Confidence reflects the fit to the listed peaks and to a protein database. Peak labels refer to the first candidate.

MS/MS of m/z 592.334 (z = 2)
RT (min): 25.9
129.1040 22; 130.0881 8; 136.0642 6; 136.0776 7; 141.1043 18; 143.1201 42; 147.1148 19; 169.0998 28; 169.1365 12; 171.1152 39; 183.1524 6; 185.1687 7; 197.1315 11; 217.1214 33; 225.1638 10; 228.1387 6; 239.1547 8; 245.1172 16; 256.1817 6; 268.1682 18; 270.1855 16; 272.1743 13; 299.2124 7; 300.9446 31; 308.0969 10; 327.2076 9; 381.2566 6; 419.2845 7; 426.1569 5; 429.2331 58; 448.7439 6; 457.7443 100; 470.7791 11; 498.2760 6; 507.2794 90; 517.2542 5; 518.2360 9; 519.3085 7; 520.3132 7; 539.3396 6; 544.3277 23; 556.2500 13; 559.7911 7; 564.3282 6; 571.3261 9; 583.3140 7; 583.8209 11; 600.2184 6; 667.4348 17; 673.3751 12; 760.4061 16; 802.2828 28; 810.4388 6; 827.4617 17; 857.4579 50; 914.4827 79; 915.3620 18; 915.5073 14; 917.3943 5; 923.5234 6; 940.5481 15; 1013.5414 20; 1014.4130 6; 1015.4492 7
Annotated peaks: 272.1743 is y2, 544.3277 is y5, 673.3751 is y6, 760.4061 is y7, 857.4579 is y8, 429.2331 is y8^2, 914.4827 is y9, 457.7443 is y9^2, 507.2794 is y10^2, 171.1152 is b2, 270.1855 is b3, 327.2076 is b4, 448.7439 is y9-18^2, 498.2760 is y10-18^2, 143.1201 is a2, 299.2124 is a4, 583.8209 is p-17^2
Top hit: GIVGPSEGSKPR
Estimated probability: 99%
Formula: C50H86N16O17
Bonds covered: 7 of 11

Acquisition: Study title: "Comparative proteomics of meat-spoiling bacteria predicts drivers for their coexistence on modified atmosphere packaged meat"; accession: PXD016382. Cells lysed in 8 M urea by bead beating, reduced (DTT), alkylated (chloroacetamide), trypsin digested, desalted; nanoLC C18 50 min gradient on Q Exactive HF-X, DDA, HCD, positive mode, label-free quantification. The sample: material: bacterial cells; medium: meat simulation medium; time: exponential growth phase. The protein sample was treated with trypsin for digestion. Measured on Q Exactive HF-X (HCD).